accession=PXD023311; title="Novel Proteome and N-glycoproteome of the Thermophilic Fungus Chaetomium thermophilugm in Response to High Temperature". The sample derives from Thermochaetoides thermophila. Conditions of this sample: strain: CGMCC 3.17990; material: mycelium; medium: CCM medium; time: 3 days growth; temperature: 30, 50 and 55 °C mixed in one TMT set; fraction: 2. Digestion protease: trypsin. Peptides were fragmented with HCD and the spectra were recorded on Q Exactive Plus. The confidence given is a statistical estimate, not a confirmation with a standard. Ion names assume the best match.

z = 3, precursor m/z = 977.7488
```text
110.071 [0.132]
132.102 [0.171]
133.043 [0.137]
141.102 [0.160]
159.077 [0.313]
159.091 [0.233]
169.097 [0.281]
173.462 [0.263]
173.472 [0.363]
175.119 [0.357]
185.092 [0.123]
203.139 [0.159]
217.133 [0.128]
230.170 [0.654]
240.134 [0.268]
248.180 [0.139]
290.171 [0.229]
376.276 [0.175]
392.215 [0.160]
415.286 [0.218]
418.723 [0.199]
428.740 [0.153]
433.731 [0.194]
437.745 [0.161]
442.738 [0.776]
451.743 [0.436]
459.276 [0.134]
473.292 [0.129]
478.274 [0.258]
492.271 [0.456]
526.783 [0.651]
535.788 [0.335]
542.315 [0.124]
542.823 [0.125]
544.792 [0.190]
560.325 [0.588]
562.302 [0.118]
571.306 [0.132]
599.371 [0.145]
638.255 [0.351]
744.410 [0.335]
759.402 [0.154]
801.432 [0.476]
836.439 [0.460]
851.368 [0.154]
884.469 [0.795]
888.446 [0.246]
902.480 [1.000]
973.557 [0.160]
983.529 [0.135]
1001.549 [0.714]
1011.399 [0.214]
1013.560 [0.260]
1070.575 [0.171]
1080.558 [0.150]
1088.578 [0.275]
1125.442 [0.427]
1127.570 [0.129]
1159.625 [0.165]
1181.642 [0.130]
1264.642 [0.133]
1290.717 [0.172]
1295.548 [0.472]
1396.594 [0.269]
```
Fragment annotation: y1 (175.119) | y5 (638.255) | y7 (851.368) | y8 (1011.399) | y9 (1125.442) | y11 (1295.548) | y12 (1396.594) | b2 (415.286) | b4 (599.371) | b5 (759.402) | b6 (888.446) | C(cam) immonium (133.043) | W immonium (159.091) | intact tag (230.170)
Peptide call: K[+229.1629]GPSC[+57.0215]EC[+57.0215]DEGWTGINC[+57.0215]NVC[+57.0215]TSDR
Probability correct: 0.95
Next best: -
Modifications: a TMT 6/10/11-plex tag on K1, carbamidomethylation on C5, carbamidomethylation on C7, carbamidomethylation on C16 and carbamidomethylation on C19
Theoretical neutral mass: 2930.2255 Da
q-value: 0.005
Protein: Uncharacterized protein (CTHT_0055120, G0SBX3)
Taxon: Chaetomium thermophilum
Neutral mass: 2930.225 Da